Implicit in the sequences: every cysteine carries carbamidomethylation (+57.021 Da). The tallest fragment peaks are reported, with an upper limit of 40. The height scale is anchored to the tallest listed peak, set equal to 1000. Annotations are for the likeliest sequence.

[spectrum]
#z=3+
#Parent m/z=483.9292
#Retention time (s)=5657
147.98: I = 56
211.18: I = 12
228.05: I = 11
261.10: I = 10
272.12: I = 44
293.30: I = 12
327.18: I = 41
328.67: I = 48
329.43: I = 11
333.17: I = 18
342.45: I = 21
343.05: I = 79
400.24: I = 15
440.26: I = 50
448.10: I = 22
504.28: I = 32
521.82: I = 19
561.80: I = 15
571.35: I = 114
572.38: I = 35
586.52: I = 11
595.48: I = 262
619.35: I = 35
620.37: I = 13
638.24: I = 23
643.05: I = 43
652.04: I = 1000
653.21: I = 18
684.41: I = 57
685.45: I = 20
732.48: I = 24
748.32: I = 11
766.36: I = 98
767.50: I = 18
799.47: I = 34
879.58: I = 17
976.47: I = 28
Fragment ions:
147.98  y1
261.10  y2
766.36  y6
440.26  y7++
327.18  b3
571.35  b5
684.41  b6
799.47  b7
595.48  b10++
652.04  b11++
643.05  b11-H2O++
572.38  b5 M+1
685.45  b6 M+1
767.50  y6 M+1
Match: ARVPFLDKDFLE (0.99)
Modified residues: none
Elemental formula: C68H104N16O19
Mass error: -0.4 ppm
Matched intensity: 77%
Backbone bonds with an ion: 6 of 11
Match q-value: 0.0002
Neutral mass: 1448.766 Da

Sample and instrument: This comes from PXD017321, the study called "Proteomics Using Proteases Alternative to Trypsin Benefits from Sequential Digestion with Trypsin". The biological material was derived from Schizosaccharomyces pombe OY26. Sample conditions: strain: oy26; material: whole cell lysate; extract: in-gel digest with GluC. The digest was prepared with Glu-C. The fragmentation method was CID, and the measurements were made on LTQ Orbitrap Elite. Fragments were measured at unit resolution, so match them within 0.5 m/z.